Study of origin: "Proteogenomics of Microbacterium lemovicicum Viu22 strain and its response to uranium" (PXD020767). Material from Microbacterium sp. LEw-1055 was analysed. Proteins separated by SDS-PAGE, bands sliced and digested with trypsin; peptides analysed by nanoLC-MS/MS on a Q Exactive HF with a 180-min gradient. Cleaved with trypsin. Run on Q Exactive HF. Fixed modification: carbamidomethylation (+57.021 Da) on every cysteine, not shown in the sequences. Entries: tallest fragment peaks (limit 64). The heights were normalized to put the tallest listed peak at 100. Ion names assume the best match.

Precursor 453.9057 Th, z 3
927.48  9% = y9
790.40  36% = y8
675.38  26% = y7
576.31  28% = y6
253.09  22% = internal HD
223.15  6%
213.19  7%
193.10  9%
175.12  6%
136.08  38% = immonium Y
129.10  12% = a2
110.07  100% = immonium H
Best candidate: VGYLHDVSGVTRG (high)
Modifications: none
Calculated mass: 1358.6943 Da
Matched intensity: 90%
Bond coverage: 4 of 12
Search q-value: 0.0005